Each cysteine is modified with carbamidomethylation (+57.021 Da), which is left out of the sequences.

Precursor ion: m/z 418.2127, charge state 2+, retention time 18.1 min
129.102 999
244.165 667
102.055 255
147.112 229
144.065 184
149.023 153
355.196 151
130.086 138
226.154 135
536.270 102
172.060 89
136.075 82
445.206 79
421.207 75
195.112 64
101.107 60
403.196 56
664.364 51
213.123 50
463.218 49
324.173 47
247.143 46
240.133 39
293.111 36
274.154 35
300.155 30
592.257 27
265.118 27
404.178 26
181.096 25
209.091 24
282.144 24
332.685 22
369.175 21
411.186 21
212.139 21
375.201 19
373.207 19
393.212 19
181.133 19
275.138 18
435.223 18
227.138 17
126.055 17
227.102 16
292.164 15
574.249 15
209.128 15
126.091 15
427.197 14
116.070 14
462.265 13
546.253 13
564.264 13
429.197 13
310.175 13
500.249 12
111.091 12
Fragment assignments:
* 147.112 = y1
* 244.165 = y2
* 373.207 = y3
* 536.270 = y4
* 300.155 = b3
* 463.218 = b4
* 592.257 = b5
* 129.102 = y1-H2O
* 130.086 = y1-NH3
* 226.154 = y2-H2O
* 227.138 = y2-NH3
* 355.196 = y3-H2O
* 282.144 = b3-H2O
* 445.206 = b4-H2O
* 574.249 = b5-H2O
* 435.223 = a4
* 564.264 = a5
* 101.107 = imm(K)
* 102.055 = imm(E)
* 136.075 = imm(Y)
Peptide matches: {"TTPYEPK": "probable"}
Explained intensity: 69%; Bond coverage: 4 of 6; From protein: Dihydropyrimidine dehydrogenase [NADP(+)] (DPYD, A0A9L0RNT1); Species: Equus caballus; Residues the ladder does not order: T1-P3

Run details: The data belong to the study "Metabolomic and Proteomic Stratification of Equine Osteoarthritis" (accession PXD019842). The sample comes from Equus caballus. Conditions of this sample: material: synovial fluid; extract: ProteoMiner depleted. The digestion used trypsin. For these measurements the instrument was Q Exactive.